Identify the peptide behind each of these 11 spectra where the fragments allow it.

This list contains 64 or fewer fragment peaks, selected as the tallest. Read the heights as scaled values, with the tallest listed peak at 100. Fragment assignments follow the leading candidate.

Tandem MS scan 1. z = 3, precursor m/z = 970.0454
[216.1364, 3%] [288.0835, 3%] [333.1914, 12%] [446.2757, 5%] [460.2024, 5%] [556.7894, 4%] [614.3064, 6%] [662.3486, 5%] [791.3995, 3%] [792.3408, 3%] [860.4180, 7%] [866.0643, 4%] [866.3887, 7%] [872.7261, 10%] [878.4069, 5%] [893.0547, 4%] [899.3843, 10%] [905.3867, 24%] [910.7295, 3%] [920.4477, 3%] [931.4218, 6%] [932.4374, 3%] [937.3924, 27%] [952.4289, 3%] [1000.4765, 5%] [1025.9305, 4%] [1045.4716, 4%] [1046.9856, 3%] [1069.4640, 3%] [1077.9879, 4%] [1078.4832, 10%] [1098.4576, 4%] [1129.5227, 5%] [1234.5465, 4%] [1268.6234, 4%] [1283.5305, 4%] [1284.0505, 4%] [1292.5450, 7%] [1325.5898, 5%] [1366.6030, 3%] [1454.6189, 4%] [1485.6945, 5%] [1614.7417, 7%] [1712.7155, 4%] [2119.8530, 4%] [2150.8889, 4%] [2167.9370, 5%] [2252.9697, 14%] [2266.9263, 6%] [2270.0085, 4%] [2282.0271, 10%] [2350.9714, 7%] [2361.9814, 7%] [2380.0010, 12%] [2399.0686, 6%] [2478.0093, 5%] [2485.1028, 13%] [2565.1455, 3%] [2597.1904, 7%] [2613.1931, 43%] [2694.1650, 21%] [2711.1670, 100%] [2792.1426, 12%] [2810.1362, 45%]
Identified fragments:
216.14 b(2)
333.19 y(2)
446.28 y(3)
460.20 b(4)
556.79 b(10)-98^2
614.31 b(11)-98^2
662.35 y(5)
791.40 y(6)
792.34 b(13)^2
860.42 y(7)-98
937.39 p-98^3
1098.46 y(9)-98
1325.59 b(11)
1454.62 b(12)
1485.69 b(13)-98
1614.74 b(14)-98
1712.72 b(14)
2350.97 y(19)-98
Ranked matches:
  KSEDS[+79.9663]LLRNSDEEES[+79.9663]AS[+79.9663]ESELWK	55%
  KSEDSLLRNS[+79.9663]DEEES[+79.9663]AS[+79.9663]ESELWK	40%
The site of the modification is ambiguous.

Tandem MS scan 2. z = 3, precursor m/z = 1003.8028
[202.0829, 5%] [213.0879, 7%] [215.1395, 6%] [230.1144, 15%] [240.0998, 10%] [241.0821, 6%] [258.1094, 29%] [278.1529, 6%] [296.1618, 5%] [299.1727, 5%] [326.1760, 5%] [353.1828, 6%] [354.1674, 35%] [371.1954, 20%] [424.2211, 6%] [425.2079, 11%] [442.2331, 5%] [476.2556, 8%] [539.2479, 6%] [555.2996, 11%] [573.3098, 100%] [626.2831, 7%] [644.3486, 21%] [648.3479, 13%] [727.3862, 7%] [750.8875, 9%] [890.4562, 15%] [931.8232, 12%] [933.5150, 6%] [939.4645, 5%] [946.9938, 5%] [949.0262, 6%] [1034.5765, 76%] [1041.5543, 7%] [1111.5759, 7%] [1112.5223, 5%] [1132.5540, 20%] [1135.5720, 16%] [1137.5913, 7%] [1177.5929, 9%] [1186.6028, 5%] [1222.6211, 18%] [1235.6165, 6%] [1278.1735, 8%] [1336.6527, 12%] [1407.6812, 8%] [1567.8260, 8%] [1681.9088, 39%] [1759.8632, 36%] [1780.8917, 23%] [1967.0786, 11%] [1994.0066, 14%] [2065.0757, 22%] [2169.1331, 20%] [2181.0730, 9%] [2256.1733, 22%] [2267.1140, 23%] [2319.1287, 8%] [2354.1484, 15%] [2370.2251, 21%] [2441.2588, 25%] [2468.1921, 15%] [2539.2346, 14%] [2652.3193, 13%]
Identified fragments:
202.08 internal NS
213.09 internal PD
215.14 internal TL
230.11 a(2)
240.10 b(2)-18
241.08 b(2)-17
258.11 b(2)
278.15 y(2)
296.16 internal PPT
299.17 internal LAN
353.18 b(3)-18
354.17 b(3)-17
371.20 b(3)
424.22 b(4)-18
425.21 b(4)-17
442.23 b(4)
476.26 y(4)
539.25 b(5)-17
555.30 y(5)-18
573.31 y(5)
626.28 b(6)-17
644.35 y(6)
727.39 y(7)-98
890.46 y(16)-98^2
946.99 y(17)-98^2
1034.58 y(10)-98
1112.52 b(11)-18
1132.55 y(10)
1177.59 y(22)-98^2
1567.83 y(14)-98
1994.01 y(18)-98
2065.08 y(19)-98
2267.11 y(21)-98
2354.15 y(22)-98
2468.19 y(23)-98
2539.23 y(24)-98
2652.32 y(25)-98
Ranked matches:
  QELANSSDATLPDRPLS[+79.9663]PPLT[+79.9663]APPTMK isolated at M+2	99%
Chemical formula: C123H205N33O48P2S
Calculated monoisotopic mass: 3006.3811 Da
Matched intensity: 62%

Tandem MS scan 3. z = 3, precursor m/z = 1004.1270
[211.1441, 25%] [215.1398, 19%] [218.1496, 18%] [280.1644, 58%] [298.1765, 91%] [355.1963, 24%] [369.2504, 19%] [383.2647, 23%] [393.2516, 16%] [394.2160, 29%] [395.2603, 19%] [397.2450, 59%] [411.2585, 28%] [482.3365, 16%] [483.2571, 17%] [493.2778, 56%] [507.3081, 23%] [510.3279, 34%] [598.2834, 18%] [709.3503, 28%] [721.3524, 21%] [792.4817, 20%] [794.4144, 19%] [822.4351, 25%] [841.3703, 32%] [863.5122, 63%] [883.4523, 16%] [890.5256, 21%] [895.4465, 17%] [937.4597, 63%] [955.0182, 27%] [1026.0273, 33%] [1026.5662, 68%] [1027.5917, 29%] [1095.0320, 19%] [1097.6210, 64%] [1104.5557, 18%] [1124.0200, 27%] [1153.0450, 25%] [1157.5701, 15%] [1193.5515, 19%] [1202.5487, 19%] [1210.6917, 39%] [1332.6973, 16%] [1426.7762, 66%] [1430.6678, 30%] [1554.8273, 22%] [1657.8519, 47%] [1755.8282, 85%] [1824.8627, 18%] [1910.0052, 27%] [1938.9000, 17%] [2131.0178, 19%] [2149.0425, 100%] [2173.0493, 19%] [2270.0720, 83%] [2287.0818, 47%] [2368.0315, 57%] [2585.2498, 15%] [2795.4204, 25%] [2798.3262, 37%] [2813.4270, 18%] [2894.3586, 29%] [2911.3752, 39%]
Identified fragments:
211.14 b(2)
218.15 y(2)
280.16 b(3)-18
298.18 b(3)
383.26 a(4)
393.25 b(4)-18
397.25 internal PSIV
411.26 b(4)
482.34 a(5)
493.28 y(4)
510.33 b(5)
709.35 y(6)
822.44 y(7)
937.46 y(8)
1153.05 b(21)-98^2
1332.70 y(12)-98
1430.67 y(12)
1657.85 y(15)-98
1755.83 y(15)
1824.86 y(16)-98
1938.90 y(17)-98
2149.04 y(19)-98
Ranked matches:
  IPSIVSS[+79.9663]PLNS[+79.9663]PLDRS[+79.9663]GIDITDFQAK	90%
  IPSIVS[+79.9663]SPLNS[+79.9663]PLDRS[+79.9663]GIDITDFQAK	5%
The site of the modification is ambiguous.
Chemical formula: C122H203N32O50P3
Calculated monoisotopic mass: 3009.3539 Da
Matched intensity: 41%

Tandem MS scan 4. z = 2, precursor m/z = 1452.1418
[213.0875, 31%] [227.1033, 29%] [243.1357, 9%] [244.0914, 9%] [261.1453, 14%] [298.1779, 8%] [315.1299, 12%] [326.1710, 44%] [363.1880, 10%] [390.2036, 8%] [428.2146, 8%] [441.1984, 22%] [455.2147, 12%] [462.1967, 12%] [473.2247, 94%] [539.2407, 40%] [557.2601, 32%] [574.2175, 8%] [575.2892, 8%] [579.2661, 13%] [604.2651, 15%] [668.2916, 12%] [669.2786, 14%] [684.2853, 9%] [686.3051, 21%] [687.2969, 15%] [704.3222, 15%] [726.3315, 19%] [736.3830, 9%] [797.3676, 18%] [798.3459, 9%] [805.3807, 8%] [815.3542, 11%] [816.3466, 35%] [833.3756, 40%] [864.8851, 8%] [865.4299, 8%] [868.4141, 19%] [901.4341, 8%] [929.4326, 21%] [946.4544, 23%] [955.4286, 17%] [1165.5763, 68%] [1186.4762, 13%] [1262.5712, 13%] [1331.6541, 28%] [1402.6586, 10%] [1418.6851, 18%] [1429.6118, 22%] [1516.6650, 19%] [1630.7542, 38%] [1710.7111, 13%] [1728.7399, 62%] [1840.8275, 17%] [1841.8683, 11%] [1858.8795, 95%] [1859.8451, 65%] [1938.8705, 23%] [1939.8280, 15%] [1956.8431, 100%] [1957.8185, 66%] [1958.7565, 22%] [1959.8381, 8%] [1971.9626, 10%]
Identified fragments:
213.09 internal PD
243.14 b(2)
244.09 internal EN
298.18 internal PLS
315.13 internal ENA
363.19 y(3)
390.20 internal EFI
428.21 internal LENA
462.20 internal NAEF
539.24 b(5)-18
557.26 b(5)
579.27 y(5)
668.29 b(6)-18
669.28 b(6)-17
686.31 b(6)
726.33 y(6)
797.37 y(7)
805.38 a(7)
815.35 b(7)-18
816.35 y(15)^2
833.38 b(7)
864.89 y(16)^2
868.41 y(8)
929.43 b(8)-17
946.45 b(8)
955.43 y(9)
1165.58 y(11)
1331.65 y(13)-98
1402.66 p-98^2
1418.69 y(14)-98
1429.61 y(13)
1516.67 y(14)
1630.75 y(16)-98
1710.71 y(16)-18
1728.74 y(16)
1858.88 y(18)-98
1939.83 y(18)-17
1956.84 y(18)
1971.96 y(19)-98
Ranked matches:
  ELENAEFIPMPDSPS[+79.9663]PLSAAFSESEK isolated at M+1	95%
Chemical formula: C124H189N28O48PS
Calculated monoisotopic mass: 2901.2667 Da
Matched intensity: 63%

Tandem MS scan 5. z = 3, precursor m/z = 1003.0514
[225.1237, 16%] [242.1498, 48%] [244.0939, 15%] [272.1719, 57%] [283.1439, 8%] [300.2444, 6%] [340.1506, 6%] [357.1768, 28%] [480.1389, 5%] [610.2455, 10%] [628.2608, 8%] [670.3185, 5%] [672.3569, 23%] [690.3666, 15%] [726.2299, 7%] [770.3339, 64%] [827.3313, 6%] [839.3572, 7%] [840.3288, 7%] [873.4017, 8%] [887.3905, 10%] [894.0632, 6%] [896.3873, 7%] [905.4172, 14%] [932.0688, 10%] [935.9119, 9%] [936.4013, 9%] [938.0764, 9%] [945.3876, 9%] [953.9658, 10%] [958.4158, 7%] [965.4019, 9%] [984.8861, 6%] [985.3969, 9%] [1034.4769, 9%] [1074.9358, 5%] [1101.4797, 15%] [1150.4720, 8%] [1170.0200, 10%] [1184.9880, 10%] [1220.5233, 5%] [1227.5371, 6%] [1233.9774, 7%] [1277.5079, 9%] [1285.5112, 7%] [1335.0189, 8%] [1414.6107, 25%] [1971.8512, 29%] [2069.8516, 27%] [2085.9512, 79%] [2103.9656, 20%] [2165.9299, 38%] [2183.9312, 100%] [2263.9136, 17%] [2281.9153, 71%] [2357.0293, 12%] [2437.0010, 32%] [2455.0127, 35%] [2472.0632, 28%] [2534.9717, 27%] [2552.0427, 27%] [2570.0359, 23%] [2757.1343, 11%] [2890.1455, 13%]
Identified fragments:
225.12 b(2)-17
242.15 b(2)
244.09 internal QD
272.17 y(2)
340.15 b(3)-17
357.18 b(3)
628.26 b(6)-98
670.32 y(12)-98^2
672.36 y(6)-98
726.23 b(6)
770.33 y(6)
839.36 y(7)-98
840.33 b(8)-98
935.91 y(17)-98^2
1233.98 y(22)-17^2
1971.85 y(18)-98
2183.93 y(20)-98
2263.91 y(20)-18
2281.92 y(20)
Ranked matches:
  LQDS[+79.9663]SDPDTGSEEEGSSRLS[+79.9663]PPHS[+79.9663]PR	55%
  LQDSS[+79.9663]DPDTGSEEEGSSRLS[+79.9663]PPHS[+79.9663]PR	30%
The site of the modification is ambiguous.

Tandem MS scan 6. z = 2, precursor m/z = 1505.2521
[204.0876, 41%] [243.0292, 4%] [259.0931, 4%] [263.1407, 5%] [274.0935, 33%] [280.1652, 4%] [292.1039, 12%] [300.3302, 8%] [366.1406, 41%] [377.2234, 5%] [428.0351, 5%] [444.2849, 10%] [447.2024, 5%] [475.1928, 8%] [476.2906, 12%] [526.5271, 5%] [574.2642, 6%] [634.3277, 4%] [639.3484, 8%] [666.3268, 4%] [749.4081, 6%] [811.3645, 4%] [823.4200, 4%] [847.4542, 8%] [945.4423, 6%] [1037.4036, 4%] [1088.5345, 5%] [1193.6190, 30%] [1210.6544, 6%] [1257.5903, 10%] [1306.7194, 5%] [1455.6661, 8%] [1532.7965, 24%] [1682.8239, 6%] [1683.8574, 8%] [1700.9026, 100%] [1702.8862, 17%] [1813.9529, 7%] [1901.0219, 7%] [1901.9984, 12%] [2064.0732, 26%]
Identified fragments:
259.09 internal EE
263.14 internal VY
444.28 y(4)
574.26 internal PS[+79.9663]PIV
749.41 y(7)
847.45 b(8)-98
945.44 b(8)
1193.62 y(11)
1210.65 b(11)-98
1306.72 y(12)
1532.80 y(14)
1683.86 y(16)-17
1700.90 y(16)
1813.95 y(17)
1901.02 y(18)
2064.07 y(19)
Ranked matches:
  IEEPS[+79.9663]PIVYSLPAPELPEAFFGTPISK isolated at M+1	90%
Chemical formula: C139H211N28O44P
Calculated monoisotopic mass: 3007.4872 Da
Matched intensity: 49%

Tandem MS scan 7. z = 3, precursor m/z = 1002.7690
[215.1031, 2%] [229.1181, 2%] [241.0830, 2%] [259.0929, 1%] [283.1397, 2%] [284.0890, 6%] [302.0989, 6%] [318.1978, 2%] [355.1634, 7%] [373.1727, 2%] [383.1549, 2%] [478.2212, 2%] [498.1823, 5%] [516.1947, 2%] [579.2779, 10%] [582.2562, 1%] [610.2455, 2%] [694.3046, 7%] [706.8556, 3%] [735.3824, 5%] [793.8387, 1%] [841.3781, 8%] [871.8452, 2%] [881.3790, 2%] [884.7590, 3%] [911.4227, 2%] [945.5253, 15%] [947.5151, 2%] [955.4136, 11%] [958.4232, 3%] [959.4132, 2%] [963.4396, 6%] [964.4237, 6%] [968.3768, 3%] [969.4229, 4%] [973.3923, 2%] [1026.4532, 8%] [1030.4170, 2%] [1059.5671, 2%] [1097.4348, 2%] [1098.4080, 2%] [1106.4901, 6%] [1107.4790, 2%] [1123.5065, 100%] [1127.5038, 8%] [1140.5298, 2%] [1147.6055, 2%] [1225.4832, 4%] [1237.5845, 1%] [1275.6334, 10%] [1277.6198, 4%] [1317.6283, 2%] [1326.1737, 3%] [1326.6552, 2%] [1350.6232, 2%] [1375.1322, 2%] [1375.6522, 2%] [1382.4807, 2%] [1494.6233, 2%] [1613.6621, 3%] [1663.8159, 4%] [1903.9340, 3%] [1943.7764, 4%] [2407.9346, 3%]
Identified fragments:
229.12 b(2)
582.26 a(5)
610.25 b(5)
706.86 y(12)^2
735.38 y(6)
945.53 y(8)
968.38 b(8)
1059.57 y(9)
1225.48 b(10)
1275.63 y(11)
1494.62 b(13)-98
Ranked matches:
  VEEDHGWDQESS[+79.9663]LHESNPLGQEVFR isolated at M+2	55%
  VEEDHGWDQES[+79.9663]SLHESNPLGQEVFR isolated at M+2	35%
The site of the modification is ambiguous.

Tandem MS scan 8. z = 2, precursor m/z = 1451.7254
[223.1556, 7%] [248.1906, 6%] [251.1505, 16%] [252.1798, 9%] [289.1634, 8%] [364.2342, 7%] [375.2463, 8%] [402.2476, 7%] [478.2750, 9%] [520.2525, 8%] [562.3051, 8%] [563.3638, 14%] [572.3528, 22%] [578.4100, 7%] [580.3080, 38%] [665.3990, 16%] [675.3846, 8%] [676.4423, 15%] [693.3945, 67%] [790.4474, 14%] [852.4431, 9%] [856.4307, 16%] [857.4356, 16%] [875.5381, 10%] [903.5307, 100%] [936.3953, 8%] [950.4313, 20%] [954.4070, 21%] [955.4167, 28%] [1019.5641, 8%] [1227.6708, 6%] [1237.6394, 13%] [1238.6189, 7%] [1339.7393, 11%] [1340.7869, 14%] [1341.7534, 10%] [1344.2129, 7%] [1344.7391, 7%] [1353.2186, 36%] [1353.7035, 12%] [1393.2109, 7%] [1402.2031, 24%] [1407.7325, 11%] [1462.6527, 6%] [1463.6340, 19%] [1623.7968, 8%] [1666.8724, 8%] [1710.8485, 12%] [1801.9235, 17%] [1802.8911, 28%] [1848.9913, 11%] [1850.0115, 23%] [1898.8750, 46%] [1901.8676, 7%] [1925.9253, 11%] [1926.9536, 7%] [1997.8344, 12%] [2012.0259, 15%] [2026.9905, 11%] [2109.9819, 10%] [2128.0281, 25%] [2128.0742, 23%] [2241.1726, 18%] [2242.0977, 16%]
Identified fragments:
289.16 y(2)
402.25 y(3)
563.36 b(6)-98
572.35 y(5)
676.44 b(7)-98
1019.56 y(9)
1237.64 y(11)
1407.73 y(13)
1623.80 y(15)
1710.85 y(16)
1925.93 y(18)
2026.99 y(19)
2128.03 y(20)
Ranked matches:
  AVS[+79.9663]PLLLTTTNSSEGLSMGNYIGLINR isolated at M+1	90%
Chemical formula: C122H206N33O44PS
Calculated monoisotopic mass: 2900.4355 Da
Matched intensity: 16%

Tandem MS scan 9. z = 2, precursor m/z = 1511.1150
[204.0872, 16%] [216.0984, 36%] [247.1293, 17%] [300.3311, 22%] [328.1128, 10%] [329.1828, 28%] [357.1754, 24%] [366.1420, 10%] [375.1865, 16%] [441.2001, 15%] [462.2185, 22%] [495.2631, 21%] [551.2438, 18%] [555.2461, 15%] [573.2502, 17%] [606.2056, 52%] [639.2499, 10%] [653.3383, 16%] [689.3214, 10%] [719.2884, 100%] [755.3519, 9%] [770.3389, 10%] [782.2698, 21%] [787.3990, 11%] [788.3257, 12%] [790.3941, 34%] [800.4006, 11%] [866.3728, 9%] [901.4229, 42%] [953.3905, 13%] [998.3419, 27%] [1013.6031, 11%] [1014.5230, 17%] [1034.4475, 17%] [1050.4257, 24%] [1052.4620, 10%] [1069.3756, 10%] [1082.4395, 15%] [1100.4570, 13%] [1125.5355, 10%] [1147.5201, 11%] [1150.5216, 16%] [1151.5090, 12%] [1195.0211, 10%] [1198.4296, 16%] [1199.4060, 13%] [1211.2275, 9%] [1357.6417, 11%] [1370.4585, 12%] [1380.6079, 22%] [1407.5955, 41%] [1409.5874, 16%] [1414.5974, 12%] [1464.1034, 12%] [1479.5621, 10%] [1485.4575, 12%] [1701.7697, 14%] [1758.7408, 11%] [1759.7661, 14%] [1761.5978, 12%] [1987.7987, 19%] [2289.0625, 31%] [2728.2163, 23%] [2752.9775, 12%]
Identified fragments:
247.13 y(2)
329.18 internal LSQ
357.18 y(3)-18
375.19 y(3)
462.22 y(4)
782.27 b(7)
901.42 y(8)-18
998.34 b(9)
1034.45 y(9)
1069.38 b(10)
1100.46 b(11)-98
1198.43 b(11)
1370.46 b(13)
1761.60 b(16)
1987.80 b(18)
Ranked matches:
  S[+79.9663]PSSDLDTDAEGDDFELLDQSELSQLD	85%
Chemical formula: C121H186N29O59P
Calculated monoisotopic mass: 3020.2183 Da
Matched intensity: 25%
Termini: one end was not made by the enzyme

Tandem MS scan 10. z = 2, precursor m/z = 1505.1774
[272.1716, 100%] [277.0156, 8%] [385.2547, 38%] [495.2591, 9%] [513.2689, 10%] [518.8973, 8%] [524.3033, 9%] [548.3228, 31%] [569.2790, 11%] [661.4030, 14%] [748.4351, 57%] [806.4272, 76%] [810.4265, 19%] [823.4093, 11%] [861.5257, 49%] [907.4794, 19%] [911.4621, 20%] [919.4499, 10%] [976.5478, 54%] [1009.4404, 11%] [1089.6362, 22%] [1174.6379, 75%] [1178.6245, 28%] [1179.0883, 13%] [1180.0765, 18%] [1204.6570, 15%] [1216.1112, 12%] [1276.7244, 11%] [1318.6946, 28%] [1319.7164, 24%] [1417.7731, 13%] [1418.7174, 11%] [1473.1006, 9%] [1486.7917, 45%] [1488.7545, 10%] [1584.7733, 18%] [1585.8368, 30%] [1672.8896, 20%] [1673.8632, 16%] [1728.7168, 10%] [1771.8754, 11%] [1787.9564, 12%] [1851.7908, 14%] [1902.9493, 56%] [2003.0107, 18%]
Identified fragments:
272.17 y(2)
385.25 y(3)
548.32 y(4)
661.40 y(5)
748.44 y(6)
861.53 y(7)
976.55 y(8)
1089.64 y(9)
1204.66 y(10)
1318.69 y(11)
1417.77 y(12)
1486.79 y(13)-98
1584.77 y(13)
1585.84 y(14)-98
1672.89 y(15)-98
1902.95 y(17)-98
Ranked matches:
  YTQGTGGDEVDDSVS[+79.9663]VNDIDLSLYIPR isolated at M+1	99%
Chemical formula: C125H195N32O52P
Calculated monoisotopic mass: 3007.3336 Da
Matched intensity: 54%

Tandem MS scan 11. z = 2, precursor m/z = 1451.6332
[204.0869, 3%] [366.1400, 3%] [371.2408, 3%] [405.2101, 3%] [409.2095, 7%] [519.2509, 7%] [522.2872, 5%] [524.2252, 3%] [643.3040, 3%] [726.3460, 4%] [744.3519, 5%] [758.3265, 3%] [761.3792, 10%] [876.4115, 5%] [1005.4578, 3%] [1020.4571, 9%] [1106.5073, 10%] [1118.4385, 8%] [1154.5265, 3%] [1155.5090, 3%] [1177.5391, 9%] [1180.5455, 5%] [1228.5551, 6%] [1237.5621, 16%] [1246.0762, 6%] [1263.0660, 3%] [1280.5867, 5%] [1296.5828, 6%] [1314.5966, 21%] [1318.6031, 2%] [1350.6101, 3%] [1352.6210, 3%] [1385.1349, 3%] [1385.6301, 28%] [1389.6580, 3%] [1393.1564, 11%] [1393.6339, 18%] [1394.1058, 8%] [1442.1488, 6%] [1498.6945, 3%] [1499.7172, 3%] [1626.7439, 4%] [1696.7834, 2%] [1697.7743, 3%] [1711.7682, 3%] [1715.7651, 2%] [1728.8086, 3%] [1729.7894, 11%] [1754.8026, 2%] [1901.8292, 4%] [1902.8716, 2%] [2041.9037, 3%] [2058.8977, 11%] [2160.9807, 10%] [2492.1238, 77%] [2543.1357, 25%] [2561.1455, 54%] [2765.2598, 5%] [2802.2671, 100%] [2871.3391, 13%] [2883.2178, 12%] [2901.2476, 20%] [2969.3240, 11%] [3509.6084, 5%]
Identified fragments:
405.21 y(4)
409.21 b(4)-98
519.25 y(5)
643.30 b(6)-98
744.35 b(7)-98
761.38 y(7)
876.41 y(8)
1005.46 y(9)
1106.51 y(10)
1177.54 y(11)
1237.56 y(24)-17^2
1246.08 y(24)^2
1280.59 y(25)-98^2
1296.58 y(12)-18
1314.60 y(12)
1385.63 y(13)
1394.11 y(26)^2
1498.69 y(14)
1696.78 b(17)-98
1697.77 b(17)-98 iso1
1711.77 y(16)-17
1728.81 y(16)
2041.90 b(20)-98
2058.90 y(20)
Ranked matches:
  LES[+79.9663]PSFTGTGDTEIAHATEDLENNGSK isolated at M+2	95%
Chemical formula: C117H183N32O52P
Calculated monoisotopic mass: 2899.2397 Da
Matched intensity: 28%

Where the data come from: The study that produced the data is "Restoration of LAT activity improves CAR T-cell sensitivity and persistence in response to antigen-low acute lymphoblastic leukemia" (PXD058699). Species of origin: Homo sapiens. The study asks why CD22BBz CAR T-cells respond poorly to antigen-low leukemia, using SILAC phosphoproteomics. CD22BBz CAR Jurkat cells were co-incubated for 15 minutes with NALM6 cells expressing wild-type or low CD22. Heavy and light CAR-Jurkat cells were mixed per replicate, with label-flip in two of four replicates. The proteins had been digested by trypsin. MS/MS acquired on Q Exactive HF-X. The software merged each recognised isotope cluster into one peak at charge 1.